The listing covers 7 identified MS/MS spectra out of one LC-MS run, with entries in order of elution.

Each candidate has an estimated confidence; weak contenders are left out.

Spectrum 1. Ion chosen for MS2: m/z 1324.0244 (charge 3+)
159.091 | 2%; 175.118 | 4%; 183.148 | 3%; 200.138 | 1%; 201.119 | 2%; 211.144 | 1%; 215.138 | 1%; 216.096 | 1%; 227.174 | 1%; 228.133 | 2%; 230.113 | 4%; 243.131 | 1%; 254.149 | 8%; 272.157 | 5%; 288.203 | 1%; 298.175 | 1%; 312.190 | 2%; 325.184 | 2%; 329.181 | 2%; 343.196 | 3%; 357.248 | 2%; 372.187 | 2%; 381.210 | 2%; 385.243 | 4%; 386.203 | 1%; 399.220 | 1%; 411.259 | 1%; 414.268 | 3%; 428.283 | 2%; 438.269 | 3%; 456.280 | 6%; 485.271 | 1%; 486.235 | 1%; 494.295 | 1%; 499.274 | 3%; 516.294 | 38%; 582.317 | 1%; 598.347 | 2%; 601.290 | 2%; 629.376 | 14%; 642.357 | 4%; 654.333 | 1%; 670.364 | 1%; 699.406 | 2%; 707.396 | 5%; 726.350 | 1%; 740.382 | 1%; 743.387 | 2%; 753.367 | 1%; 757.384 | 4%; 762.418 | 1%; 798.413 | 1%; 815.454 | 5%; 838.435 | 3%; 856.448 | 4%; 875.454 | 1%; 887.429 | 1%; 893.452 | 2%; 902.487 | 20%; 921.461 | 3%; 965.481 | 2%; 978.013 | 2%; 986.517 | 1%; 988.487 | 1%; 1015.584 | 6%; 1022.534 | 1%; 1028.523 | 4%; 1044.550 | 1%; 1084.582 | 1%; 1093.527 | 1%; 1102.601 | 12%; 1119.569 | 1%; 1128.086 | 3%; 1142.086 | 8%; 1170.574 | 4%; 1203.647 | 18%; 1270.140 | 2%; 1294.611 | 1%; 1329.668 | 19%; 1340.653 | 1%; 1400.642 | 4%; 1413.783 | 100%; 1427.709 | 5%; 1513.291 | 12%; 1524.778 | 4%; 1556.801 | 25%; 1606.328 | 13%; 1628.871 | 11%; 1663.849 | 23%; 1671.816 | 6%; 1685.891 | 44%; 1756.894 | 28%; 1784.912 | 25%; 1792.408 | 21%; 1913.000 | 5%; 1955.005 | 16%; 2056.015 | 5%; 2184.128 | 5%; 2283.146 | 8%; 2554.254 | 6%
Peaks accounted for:
imm W	159.091
y1	175.118
int PI-28	183.148
int QV-28	200.138
int PI	211.144
int TL	215.138
int SQ	216.096
int LL	227.174
int QV	228.133
int TQ	230.113
b3-18	254.149
b3	272.157
y2	288.203
int PIT	312.190
int ITQ-18	325.184
int TQV	329.181
int ITQ	343.196
a4	357.248
int QVGS	372.187
b4	385.243
int TQVG	386.203
int PITS	399.220
a5	428.283
b5-18	438.269
b5	456.280
int LAWD	486.235
y4-17	499.274
y4	516.294
y5	629.376
b6	642.357
y12(2+)	707.396
b7	757.384
y13-18(2+)	762.418
y6	815.454
b8-18	838.435
b8	856.448
y7	902.487
b17(2+)	921.461
b18(2+)	978.013
b19(2+)	1028.523
y9-18	1084.582
y9	1102.601
b21(2+)	1142.086
y10	1203.647
b12	1329.668
y12	1413.783
y27(2+)	1513.291
b29-18(2+)	1524.778
y28(2+)	1556.801
y29(2+)	1606.328
y14	1628.871
y30(2+)	1663.849
b15	1671.816
y15	1685.891
y31(2+)	1756.894
b16	1784.912
y32(2+)	1792.408
y17	1913.000
b18	1955.005
b19	2056.015
b21	2283.146
Suggested sequence: GTLLAWDVSTERPNMIGITQVGSQPITSISWLPMLR picked at isotope +2
Match confidence: 99%
Alternatives: none in contention
PTMs: none
Chemical formula: C177H287N47O52S2
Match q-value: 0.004
Residues whose order the peaks leave open: G1-L3, T10-R12, P13-M15, Q20-V21, S23-Q24, P25-I26, S28-I29, P33-M34

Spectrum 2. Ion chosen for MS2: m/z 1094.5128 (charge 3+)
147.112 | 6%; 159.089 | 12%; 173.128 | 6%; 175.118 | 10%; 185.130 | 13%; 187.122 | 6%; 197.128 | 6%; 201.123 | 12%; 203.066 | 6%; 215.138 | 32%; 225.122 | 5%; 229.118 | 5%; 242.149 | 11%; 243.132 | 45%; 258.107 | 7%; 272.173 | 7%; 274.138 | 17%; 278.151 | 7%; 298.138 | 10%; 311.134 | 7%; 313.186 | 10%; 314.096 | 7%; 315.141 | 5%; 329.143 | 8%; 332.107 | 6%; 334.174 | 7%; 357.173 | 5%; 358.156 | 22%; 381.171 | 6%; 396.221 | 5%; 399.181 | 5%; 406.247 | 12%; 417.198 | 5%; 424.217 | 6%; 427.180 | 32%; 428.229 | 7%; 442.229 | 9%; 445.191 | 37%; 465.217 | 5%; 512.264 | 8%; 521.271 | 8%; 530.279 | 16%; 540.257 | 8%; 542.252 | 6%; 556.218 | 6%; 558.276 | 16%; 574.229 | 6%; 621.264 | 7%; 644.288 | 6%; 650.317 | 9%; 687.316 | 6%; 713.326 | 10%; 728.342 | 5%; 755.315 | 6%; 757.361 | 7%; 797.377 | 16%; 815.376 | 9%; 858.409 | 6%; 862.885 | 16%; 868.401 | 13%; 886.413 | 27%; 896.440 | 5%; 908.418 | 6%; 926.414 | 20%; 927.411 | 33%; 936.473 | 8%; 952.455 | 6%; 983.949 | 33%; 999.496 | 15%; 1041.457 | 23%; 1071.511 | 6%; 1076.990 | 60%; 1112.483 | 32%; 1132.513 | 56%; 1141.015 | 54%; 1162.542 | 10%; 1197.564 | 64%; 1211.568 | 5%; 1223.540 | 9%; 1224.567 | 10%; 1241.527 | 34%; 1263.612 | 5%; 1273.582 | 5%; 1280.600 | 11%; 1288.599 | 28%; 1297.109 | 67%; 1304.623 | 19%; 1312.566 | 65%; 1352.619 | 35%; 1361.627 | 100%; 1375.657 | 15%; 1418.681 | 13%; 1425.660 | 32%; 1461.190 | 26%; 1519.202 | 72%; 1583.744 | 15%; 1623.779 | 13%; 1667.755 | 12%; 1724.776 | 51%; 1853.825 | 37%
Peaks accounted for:
y1	147.112
imm W	159.089
int SI-28	173.128
int AI	185.130
int SI	201.123
int DS	203.066
a2	215.138
b2-18	225.122
int IQ	242.149
b2	243.132
int EQ	258.107
y2	278.151
int EQA-18	311.134
int QAI	313.186
int EDS-18	314.096
int QW	315.141
int EQA	329.143
int EDS	332.107
b3	358.156
y3	406.247
a4	417.198
b4-18	427.180
int IQW	428.229
int IEQA	442.229
b4	445.191
y4	521.271
a5	530.279
b5-18	540.257
b5	558.276
y10(2+)	621.264
y5	650.317
b6	687.316
y12(2+)	713.326
y6	797.377
b7	815.376
y15(2+)	862.885
b8-18	868.401
b8	886.413
y7-18	908.418
y7	926.414
y16(2+)	927.411
y17(2+)	983.949
b9	999.496
y8	1041.457
y18(2+)	1076.990
y9	1112.483
y19-17(2+)	1132.513
y19(2+)	1141.015
y20(2+)	1197.564
y10-18	1223.540
y21-17(2+)	1224.567
y10	1241.527
y22-17(2+)	1288.599
y22(2+)	1297.109
y11	1312.566
y23-18(2+)	1352.619
y23(2+)	1361.627
y12	1425.660
y26(2+)	1519.202
y27(2+)	1583.744
y14	1667.755
y15	1724.776
y16	1853.825
Suggested sequence: IEDSIEQAIQWLEGNQLAEADEFEDKMK picked at isotope +2
Match confidence: 99%
Alternatives: none in contention
PTMs: none
Chemical formula: C142H219N35O52S
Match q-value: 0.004
Residues whose order the peaks leave open: N15-Q16

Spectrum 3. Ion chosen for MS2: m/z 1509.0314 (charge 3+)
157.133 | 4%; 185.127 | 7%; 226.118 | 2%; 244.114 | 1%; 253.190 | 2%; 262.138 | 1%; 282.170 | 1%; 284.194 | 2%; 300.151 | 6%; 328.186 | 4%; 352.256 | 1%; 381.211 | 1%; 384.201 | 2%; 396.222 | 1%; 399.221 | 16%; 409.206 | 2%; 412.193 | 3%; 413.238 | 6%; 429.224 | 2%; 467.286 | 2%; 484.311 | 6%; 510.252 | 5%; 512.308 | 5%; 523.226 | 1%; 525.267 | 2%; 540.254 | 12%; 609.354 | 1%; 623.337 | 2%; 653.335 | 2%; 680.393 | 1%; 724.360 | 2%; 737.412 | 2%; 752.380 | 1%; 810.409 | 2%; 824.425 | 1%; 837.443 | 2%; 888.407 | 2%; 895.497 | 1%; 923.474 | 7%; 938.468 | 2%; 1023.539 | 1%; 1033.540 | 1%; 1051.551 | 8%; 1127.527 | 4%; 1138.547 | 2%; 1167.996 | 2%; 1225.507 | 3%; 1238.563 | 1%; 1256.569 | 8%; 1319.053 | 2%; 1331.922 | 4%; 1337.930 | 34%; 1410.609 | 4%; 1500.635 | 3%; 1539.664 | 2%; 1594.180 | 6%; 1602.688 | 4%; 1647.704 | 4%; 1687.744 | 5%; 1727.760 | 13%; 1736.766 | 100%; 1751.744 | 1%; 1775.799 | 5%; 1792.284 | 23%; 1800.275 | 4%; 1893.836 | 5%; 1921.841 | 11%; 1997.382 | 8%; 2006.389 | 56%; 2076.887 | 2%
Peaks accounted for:
a2	157.133
b2	185.127
int QP	226.118
y2	262.138
b3	284.194
int LVD	328.186
b4-18	381.211
int QPGI	396.222
b4	399.221
y3	409.206
int WQP	412.193
a5	484.311
y4	510.252
b5	512.308
int PGIQE	525.267
int PAGWQ	540.254
b6	609.354
y5	623.337
b7	680.393
b8	737.412
y6	752.380
y15(2+)	888.407
b10-18	1033.540
b10	1051.551
y10	1127.527
y19(2+)	1167.996
y20(2+)	1225.507
y11-18	1238.563
y11	1256.569
y23(2+)	1410.609
y13	1500.635
y27-18(2+)	1594.180
y14	1647.704
y30-18(2+)	1727.760
y30(2+)	1736.766
y15	1775.799
y32(2+)	1893.836
y35-18(2+)	1997.382
y35(2+)	2006.389
y17	2076.887
Suggested sequence: ALVDLPAGWQPGIQEGAALWDEEWDKFEDEGFGNEITFDK picked at isotope +2
Match confidence: 99%
Alternatives: none in contention
PTMs: none
Chemical formula: C207H292N48O67
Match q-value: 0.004
Residues whose order the peaks leave open: A1-L2, W9-Q10, P11-A17, A18-W20, W24-D25, E28-D29, G31-N34, D39-K40

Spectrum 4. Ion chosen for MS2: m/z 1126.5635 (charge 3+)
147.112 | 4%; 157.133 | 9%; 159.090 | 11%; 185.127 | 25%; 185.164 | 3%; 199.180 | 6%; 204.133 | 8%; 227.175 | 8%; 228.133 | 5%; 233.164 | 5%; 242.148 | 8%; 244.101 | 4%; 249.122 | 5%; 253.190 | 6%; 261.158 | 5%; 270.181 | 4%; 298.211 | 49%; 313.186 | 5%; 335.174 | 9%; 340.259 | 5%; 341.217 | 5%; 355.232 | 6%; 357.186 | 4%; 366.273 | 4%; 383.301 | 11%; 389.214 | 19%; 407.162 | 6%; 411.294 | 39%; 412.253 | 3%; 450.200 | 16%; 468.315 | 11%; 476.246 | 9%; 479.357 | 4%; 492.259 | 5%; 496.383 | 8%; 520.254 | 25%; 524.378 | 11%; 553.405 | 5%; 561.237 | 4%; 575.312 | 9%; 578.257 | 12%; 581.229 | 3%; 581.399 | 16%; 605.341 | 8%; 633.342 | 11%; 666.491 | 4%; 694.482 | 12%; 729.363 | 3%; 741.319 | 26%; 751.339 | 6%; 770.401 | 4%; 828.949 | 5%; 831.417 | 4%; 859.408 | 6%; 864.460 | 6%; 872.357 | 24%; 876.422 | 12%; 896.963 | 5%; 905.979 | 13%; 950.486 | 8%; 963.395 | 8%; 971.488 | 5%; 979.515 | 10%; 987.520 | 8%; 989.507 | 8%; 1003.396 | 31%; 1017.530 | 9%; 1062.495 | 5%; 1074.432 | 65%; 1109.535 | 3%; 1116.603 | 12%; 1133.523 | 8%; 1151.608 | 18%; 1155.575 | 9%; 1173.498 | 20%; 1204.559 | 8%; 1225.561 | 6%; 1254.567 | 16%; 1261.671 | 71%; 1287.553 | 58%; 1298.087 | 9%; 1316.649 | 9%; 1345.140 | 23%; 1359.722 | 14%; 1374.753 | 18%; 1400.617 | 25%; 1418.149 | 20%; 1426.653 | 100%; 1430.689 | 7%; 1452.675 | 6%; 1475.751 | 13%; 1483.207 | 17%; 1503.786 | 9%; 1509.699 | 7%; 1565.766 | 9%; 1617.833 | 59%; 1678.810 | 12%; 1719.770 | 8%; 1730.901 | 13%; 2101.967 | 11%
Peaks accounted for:
y1	147.112
a2	157.133
b2	185.127
int LL-28	199.180
y2	204.133
int LL	227.175
int IN	228.133
int FI-28	233.164
int VAA	242.148
int TF	249.122
int FI	261.158
b3	298.211
y3	335.174
int LLL	340.259
a4	383.301
b4	411.294
y4	450.200
int TFIN	476.246
a5	496.383
b5	524.378
a6	553.405
y5-17	561.237
y5	578.257
b6	581.399
a7	666.491
b7	694.482
y6	741.319
b17(2+)	828.949
b18(2+)	864.460
y7	872.357
b19-18(2+)	905.979
b20-18(2+)	979.515
y8	1003.396
y9	1074.432
b23(2+)	1151.608
y10	1173.498
y23(2+)	1254.567
y11	1287.553
y24(2+)	1298.087
y12	1400.617
y27-17(2+)	1418.149
y27(2+)	1426.653
y28(2+)	1483.207
y15	1719.770
y19	2101.967
Suggested sequence: ALLLLGLSSGPDHPDVAATFINVAMMYQDMGK picked at isotope +2
Match confidence: 99%
Alternatives: none in contention
PTMs: none
Chemical formula: C150H239N37O45S3
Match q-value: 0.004
Residues whose order the peaks leave open: A1-L2, G10-H13, P14-A17, T19-F20

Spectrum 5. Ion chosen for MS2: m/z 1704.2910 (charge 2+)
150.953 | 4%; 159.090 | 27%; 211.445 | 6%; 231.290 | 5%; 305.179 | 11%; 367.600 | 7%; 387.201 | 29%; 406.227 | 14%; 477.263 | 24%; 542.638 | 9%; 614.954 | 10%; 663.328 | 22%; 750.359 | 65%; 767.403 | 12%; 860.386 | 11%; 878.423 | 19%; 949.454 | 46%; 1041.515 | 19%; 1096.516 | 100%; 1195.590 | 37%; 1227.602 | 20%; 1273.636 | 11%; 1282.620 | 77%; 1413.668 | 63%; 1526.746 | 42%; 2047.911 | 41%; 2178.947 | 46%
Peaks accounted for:
imm W	159.090
y3	305.179
b3	387.201
y4	406.227
y5	477.263
y7	663.328
y8	750.359
b7-18	767.403
y9	878.423
y10	949.454
b9	1041.515
y11	1096.516
y12	1195.590
b10	1227.602
y13	1282.620
y14	1413.668
y15	1526.746
y19	2047.911
y20	2178.947
Suggested sequence: SLWIGDLQQWMDENYIMSVFAQSGEATSAK picked at isotope +2
Match confidence: 99%
Alternatives: none in contention
PTMs: none
Chemical formula: C151H225N37O49S2
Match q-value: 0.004
Residues whose order the peaks leave open: S1-W3, I4-Q9, D12-Y15, G24-E25, S28-K30

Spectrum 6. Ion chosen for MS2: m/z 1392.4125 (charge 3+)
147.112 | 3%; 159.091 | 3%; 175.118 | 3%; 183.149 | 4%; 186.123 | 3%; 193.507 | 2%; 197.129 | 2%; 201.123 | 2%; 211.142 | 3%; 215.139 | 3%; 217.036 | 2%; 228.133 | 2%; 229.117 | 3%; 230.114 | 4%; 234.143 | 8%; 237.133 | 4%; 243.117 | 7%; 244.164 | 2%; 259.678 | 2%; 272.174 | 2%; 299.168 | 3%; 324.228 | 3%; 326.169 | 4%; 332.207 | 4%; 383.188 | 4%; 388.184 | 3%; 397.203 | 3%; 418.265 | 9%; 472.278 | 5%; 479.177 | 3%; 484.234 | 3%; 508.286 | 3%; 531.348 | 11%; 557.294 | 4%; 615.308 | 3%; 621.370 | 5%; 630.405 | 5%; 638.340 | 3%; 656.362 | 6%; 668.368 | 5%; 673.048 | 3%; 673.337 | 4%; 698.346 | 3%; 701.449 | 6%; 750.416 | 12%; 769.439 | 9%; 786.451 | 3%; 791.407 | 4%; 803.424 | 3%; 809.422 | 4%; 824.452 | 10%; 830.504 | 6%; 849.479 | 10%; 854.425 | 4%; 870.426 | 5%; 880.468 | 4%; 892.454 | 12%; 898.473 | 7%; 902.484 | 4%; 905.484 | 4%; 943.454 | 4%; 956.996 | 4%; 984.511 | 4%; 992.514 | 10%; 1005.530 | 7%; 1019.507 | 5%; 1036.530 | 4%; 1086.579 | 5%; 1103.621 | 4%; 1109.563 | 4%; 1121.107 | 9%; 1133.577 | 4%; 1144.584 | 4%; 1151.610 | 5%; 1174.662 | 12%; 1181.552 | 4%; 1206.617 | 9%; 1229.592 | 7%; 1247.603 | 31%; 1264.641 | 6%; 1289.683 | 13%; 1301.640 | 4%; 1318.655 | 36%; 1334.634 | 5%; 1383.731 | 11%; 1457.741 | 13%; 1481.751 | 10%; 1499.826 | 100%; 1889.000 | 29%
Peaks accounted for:
y1	147.112
int PL-28	183.149
int GK	186.123
y4-17(2+)	201.123
int PL	211.142
a2	215.139
int IN	228.133
int EV	229.117
int TQ	230.114
y2	234.143
int PLI	324.228
int DPL	326.169
int TQAS	388.184
y4	418.265
int ESFD	479.177
int PLDAS	484.234
y5	531.348
b5	557.294
b11-18(2+)	615.308
y6	630.405
b6-18	638.340
b6	656.362
y7	701.449
y15(2+)	750.416
b7	769.439
y8	830.504
b8-18	880.468
b8	898.473
b17(2+)	956.996
b18(2+)	992.514
b20(2+)	1086.579
y11	1103.621
y12	1174.662
b11-18	1229.592
b11	1247.603
y13	1289.683
b13	1457.741
y15	1499.826
y18	1889.000
Suggested sequence: ELGKEVIESFDPLIITQASTINQFPLDASSVEAVLAISK picked at isotope +2
Match confidence: 85%
Alternatives: none in contention
PTMs: none
Chemical formula: C188H306N44O62
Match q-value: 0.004
Residues whose order the peaks leave open: E1-E5, S9-D11, P12-L13, I14-Q17, S19-T20, N22-F24, P25-L26, S29-V31, A36-I37

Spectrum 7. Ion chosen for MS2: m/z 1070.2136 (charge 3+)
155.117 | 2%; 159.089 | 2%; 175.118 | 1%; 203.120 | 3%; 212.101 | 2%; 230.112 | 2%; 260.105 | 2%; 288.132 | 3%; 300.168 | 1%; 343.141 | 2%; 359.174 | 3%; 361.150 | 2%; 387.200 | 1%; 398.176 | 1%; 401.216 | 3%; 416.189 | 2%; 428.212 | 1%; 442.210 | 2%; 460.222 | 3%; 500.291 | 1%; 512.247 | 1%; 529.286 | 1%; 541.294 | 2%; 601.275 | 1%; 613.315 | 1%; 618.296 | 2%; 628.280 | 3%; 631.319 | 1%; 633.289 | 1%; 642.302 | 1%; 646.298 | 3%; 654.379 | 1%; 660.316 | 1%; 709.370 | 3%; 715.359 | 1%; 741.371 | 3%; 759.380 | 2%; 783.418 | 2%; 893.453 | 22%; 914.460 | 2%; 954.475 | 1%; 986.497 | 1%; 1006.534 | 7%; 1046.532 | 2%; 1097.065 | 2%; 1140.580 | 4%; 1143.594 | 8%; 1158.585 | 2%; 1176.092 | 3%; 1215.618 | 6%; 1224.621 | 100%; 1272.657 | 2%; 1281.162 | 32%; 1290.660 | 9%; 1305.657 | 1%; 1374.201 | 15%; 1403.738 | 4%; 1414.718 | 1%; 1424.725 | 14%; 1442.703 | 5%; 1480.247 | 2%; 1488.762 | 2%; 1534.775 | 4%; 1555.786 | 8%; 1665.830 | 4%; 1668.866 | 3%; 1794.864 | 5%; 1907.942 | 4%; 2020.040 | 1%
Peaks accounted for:
imm W	159.089
y1	175.118
a2	203.120
int QT-18	212.101
int QT	230.112
int MQ	260.105
int TW	288.132
int WL	300.168
int MQT-18	343.141
b3	359.174
int MQT	361.150
int QTW-18	398.176
int TWL	401.216
int QTW	416.189
int PASTA	428.212
b4-18	442.210
b4	460.222
int PASTAL	541.294
b5-18	628.280
b5	646.298
y6	709.370
b6-18	741.371
b6	759.380
y8	893.453
y16(2+)	954.475
y9	1006.534
y18(2+)	1046.532
y19(2+)	1097.065
y20(2+)	1140.580
y10	1143.594
y21(2+)	1176.092
y22-18(2+)	1215.618
y22(2+)	1224.621
y11-18	1272.657
y23(2+)	1281.162
y11	1290.660
y24(2+)	1374.201
y12	1403.738
y25(2+)	1424.725
y26-17(2+)	1480.247
y26(2+)	1488.762
y13	1534.775
y14	1665.830
y15	1794.864
y16	1907.942
Suggested sequence: VMQTWLPASTALLEMMIFHLPSPHTAQR picked at isotope +2
Match confidence: 99%
Alternatives: none in contention
PTMs: none
Chemical formula: C145H228N38O38S3
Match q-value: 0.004
Protein: Elongation factor 2 (LOS1, Q9ASR1)
Residues whose order the peaks leave open: V1-M2, A11-L12, P21-S22, P23-Q27

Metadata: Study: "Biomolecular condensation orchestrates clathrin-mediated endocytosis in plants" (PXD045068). The sample is from Arabidopsis thaliana. Experimental condition: strain: PSB-D; material: cell suspension culture. The protease here was trypsin. Data acquired on Q Exactive.